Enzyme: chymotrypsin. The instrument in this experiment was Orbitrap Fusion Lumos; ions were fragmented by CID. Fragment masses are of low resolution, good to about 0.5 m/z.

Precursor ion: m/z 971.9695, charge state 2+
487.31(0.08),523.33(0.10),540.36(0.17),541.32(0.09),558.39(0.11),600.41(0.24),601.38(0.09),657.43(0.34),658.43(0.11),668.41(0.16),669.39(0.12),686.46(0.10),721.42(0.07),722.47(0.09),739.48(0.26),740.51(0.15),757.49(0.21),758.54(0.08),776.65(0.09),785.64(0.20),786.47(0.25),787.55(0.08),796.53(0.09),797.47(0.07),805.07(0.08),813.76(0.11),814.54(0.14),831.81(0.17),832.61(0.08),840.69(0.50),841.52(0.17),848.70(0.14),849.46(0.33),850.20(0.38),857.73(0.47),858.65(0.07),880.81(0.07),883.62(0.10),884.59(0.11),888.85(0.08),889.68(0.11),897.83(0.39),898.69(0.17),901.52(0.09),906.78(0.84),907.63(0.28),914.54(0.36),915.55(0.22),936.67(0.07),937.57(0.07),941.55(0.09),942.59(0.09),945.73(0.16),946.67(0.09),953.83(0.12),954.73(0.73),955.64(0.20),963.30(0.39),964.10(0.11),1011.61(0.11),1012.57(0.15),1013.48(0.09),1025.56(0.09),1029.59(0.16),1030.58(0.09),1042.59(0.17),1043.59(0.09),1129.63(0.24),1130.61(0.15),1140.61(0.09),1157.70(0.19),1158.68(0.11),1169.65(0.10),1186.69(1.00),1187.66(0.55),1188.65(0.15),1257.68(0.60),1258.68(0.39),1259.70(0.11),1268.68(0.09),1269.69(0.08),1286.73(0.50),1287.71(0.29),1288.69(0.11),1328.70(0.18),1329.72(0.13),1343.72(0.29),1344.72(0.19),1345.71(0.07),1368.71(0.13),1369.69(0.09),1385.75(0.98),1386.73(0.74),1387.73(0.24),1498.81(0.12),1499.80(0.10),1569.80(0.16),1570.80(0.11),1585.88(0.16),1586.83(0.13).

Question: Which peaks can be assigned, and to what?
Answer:
y6 600.41
y7 +G 657.43
y8 +E 786.47
y9 +K 914.54
y10 +Q 1042.59
y11 +S 1129.63
y12 +G 1186.69
y13 +A 1257.68
y14 +A 1328.70
y15 +G 1385.75
y16 +I 1498.81
y17 +S 1585.88
y18(2+) +Q 857.73
b5 558.39
b7 +GA 686.46
b8 +A 757.49
b9 +G 814.54
b10 +S 901.52
b11 +Q 1029.59
b12 +K 1157.70
b13 +E 1286.73
b14 +G 1343.72
b16 +PE 1569.80
b18(2+) +GA 849.46
b19(2+) +N 906.78
y10-NH3 1025.56
y12-NH3 1169.65
y15-NH3 1368.71
b5-H2O 540.36
b7-H2O 668.41
b8-H2O 739.48
b9-H2O 796.53
b11-H2O 1011.61
b11-NH3 1012.57
b12-NH3 1140.61
b13-H2O 1268.68
parent-H2O(2+) 963.30
y6 M+1 601.38
b8 M+1 758.54
y8 M+1 787.55
y9 M+1 915.55
b11-NH3 M+1 1013.48
b11 M+1 1030.58
y10 M+1 1043.59
y11 M+1 1130.61
b12 M+1 1158.68
y12 M+1 1187.66
y13 M+1 1258.68
b13 M+1 1287.71
y14 M+1 1329.72
b14 M+1 1344.72
y15-NH3 M+1 1369.69
y15 M+1 1386.73
y16 M+1 1499.80
b16 M+1 1570.80
y17 M+1 1586.83

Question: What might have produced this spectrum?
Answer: {"TQQSIGAAGSQKEGPEGANL": 0.99}

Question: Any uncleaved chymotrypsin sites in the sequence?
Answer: No, none.

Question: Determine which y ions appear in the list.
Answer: y6, y7, y8, y9, y10, y11, y12, y13, y14, y15, y16, y17 and y18.